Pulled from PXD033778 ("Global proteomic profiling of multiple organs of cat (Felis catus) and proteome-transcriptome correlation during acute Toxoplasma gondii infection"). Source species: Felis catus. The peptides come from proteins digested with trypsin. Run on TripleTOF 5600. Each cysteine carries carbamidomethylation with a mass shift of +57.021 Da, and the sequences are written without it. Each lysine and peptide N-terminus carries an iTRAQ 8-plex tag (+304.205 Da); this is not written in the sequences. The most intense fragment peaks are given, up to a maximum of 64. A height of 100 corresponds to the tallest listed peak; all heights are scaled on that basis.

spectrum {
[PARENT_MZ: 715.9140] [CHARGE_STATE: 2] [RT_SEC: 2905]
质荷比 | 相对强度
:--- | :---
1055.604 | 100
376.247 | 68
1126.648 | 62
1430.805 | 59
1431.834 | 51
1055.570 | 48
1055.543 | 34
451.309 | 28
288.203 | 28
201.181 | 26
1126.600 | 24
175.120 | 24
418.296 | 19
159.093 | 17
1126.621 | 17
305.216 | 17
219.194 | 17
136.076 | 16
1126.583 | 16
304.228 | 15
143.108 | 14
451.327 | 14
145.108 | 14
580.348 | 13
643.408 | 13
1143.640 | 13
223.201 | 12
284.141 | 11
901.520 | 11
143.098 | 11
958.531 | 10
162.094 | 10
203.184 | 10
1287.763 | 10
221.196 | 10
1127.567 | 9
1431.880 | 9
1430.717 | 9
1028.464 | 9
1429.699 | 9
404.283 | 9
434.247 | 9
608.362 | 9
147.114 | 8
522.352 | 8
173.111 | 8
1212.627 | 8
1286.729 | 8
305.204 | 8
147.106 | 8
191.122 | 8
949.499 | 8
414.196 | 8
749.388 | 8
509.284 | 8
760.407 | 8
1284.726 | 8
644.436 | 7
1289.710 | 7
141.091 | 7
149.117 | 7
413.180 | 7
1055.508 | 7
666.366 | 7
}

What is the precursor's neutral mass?
1429.813 Da. Working: subtract the proton mass 1.00728 from the m/z, then multiply by 2.

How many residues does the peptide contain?
Residue count: 9.

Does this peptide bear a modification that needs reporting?
No reportable modification.

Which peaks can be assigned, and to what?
[(159.093, "W immonium"), (175.120, "y1"), (288.203, "y2"), (376.247, "b1"), (413.180, "internal-PWE"), (643.408, "y5"), (901.520, "b5"), (958.531, "y7"), (1055.604, "y8"), (1143.640, "b7")]

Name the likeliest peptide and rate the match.
APWELLELR, 99%

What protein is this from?
Tyrosine--tRNA ligase (YARS1, A0ABI8AN20), residues 121 to 129.

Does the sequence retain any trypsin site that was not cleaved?
The peptide contains none.

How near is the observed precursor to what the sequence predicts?
The mass error is -7.1 ppm, as the calculated m/z is 715.9191.

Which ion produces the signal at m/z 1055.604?
m/z 1055.604 is y8: the last 8 residues (PWELLELR), charge 1+.